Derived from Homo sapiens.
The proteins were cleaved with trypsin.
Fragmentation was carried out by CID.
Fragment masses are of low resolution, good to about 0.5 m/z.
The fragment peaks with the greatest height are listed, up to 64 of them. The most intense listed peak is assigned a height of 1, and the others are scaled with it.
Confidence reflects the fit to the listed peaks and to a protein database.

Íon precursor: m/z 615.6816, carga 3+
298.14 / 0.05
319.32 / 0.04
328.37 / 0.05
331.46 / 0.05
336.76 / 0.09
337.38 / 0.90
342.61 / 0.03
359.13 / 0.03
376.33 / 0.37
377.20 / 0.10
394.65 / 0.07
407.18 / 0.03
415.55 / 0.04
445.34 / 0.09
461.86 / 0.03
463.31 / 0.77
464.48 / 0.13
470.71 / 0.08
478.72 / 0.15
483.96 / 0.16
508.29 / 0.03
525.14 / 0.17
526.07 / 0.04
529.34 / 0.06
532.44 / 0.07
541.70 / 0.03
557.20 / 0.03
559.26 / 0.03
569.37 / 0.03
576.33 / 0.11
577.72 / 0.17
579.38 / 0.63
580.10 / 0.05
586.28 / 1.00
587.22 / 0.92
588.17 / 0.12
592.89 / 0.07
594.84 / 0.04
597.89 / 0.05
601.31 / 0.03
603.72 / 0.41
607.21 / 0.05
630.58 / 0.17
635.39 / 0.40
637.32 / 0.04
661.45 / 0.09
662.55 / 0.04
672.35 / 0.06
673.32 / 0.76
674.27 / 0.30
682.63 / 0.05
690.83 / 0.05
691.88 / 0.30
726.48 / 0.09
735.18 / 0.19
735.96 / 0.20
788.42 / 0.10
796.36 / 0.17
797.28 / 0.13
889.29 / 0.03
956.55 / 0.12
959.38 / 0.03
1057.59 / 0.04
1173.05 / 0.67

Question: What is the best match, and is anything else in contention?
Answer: (tmt)-QEVPIC(cam)TDPISK(tmt)
Probability correct: 0.90

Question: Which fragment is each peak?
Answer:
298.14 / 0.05 ?
319.32 / 0.04 ?
328.37 / 0.05 ?
331.46 / 0.05 ?
336.76 / 0.09 ?
337.38 / 0.90 y4(2+)
342.61 / 0.03 ?
359.13 / 0.03 ?
376.33 / 0.37 y1
377.20 / 0.10 y1 M+1
394.65 / 0.07 ?
407.18 / 0.03 ?
415.55 / 0.04 ?
445.34 / 0.09 y6(2+) or y2-H2O
461.86 / 0.03 ?
463.31 / 0.77 y2
464.48 / 0.13 y2 M+1
470.71 / 0.08 ?
478.72 / 0.15 b6(2+)
483.96 / 0.16 ?
508.29 / 0.03 ?
525.14 / 0.17 y7(2+)
526.07 / 0.04 ?
529.34 / 0.06 b7(2+)
532.44 / 0.07 ?
541.70 / 0.03 ?
557.20 / 0.03 ?
559.26 / 0.03 ?
569.37 / 0.03 b3-NH3
576.33 / 0.11 y3
577.72 / 0.17 b8-H2O(2+)
579.38 / 0.63 ?
580.10 / 0.05 ?
586.28 / 1.00 b3
587.22 / 0.92 ?
588.17 / 0.12 ?
592.89 / 0.07 ?
594.84 / 0.04 ?
597.89 / 0.05 ?
601.31 / 0.03 ?
603.72 / 0.41 ?
607.21 / 0.05 ?
630.58 / 0.17 y9(2+)
635.39 / 0.40 b9(2+)
637.32 / 0.04 ?
661.45 / 0.09 ?
662.55 / 0.04 ?
672.35 / 0.06 ?
673.32 / 0.76 y4
674.27 / 0.30 y4 M+1
682.63 / 0.05 ?
690.83 / 0.05 ?
691.88 / 0.30 b10(2+)
726.48 / 0.09 b11-H2O(2+)
735.18 / 0.19 b11(2+) or y11-H2O(2+)
735.96 / 0.20 ?
788.42 / 0.10 y5
796.36 / 0.17 b5
797.28 / 0.13 ?
889.29 / 0.03 ?
956.55 / 0.12 b6
959.38 / 0.03 ?
1057.59 / 0.04 b7
1173.05 / 0.67 ?

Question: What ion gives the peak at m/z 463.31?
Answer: The ion y2 accounts for m/z 463.31: the last 2 residues (SK), charge 1+.

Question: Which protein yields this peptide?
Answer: Constitutive coactivator of peroxisome proliferator-activated receptor gamma (FAM120B, Q96EK7), residues 506 to 517.

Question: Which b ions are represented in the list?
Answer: b3, b5, b6, b7, b9 and b10.